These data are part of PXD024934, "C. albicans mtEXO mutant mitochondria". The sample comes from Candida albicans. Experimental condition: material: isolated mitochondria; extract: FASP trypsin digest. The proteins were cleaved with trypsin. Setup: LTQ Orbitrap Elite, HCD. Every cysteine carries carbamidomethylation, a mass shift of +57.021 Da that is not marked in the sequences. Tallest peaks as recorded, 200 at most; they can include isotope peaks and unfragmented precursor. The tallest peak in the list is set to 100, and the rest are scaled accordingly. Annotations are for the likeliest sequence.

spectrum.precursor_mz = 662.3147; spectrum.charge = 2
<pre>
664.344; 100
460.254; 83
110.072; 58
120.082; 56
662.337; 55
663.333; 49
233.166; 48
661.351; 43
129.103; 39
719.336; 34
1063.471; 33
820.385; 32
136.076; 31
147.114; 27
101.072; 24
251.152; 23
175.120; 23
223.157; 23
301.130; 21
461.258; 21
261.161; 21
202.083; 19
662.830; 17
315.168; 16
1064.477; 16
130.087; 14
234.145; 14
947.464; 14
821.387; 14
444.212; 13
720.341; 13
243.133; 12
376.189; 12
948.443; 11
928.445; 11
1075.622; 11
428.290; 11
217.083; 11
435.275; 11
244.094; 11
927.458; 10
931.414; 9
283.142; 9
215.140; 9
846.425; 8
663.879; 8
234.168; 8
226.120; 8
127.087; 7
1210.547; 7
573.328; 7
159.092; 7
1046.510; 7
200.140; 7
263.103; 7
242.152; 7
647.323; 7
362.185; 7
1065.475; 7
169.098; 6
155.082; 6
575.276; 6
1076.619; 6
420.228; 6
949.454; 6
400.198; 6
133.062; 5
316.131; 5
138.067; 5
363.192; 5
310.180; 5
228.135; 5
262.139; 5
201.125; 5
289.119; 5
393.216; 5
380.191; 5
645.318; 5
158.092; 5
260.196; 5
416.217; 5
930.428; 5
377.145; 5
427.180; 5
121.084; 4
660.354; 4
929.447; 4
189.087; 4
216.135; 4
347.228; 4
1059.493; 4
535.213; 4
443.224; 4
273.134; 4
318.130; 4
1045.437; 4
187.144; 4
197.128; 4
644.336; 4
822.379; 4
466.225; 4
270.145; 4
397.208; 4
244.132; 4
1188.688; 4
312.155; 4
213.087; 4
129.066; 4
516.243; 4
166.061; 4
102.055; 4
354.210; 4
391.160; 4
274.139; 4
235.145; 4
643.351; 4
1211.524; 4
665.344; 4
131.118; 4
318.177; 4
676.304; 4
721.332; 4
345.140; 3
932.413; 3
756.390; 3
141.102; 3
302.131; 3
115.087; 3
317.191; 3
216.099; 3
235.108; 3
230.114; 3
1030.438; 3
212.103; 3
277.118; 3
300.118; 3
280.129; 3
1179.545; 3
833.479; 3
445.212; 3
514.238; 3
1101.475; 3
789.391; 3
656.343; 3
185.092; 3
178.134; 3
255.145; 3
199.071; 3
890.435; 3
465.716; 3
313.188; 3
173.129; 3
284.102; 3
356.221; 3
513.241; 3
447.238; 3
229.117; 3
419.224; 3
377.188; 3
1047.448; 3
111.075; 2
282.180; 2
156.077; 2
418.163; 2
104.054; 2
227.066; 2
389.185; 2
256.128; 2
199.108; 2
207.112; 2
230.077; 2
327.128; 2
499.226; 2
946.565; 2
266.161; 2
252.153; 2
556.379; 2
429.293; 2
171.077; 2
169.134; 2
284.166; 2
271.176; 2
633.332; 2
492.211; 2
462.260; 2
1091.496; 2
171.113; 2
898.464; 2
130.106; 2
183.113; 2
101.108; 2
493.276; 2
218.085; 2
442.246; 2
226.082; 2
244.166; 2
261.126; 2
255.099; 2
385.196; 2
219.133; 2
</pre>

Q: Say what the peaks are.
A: [(175.12, "y_1"), (460.25, "y_4"), (575.28, "y_5"), (719.34, "y_7"), (820.39, "y_8"), (948.44, "y_9"), (1063.47, "y_10"), (1210.55, "y_11"), (261.16, "b_2"), (376.19, "b_3"), (158.09, "y_1-NH3"), (442.25, "y_4-H2O"), (443.22, "y_4-NH3"), (930.43, "y_9-H2O"), (931.41, "y_9-NH3"), (465.72, "y_9-H2O^2+"), (233.17, "a_2"), (345.14, "internal-DQT"), (492.21, "internal-FDQT"), (101.07, "imm. Q"), (120.08, "imm. F"), (121.08, "imm. F iso1"), (234.17, "a_2 iso1"), (461.26, "y_4 iso1"), (462.26, "y_4 iso2"), (720.34, "y_7 iso1"), (821.39, "y_8 iso1"), (932.41, "y_9-NH3 iso1"), (949.45, "y_9 iso1"), (1064.48, "y_10 iso1"), (1065.48, "y_10 iso2")]

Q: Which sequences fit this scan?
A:
- IFDQTGSDPTSR - secure, 99%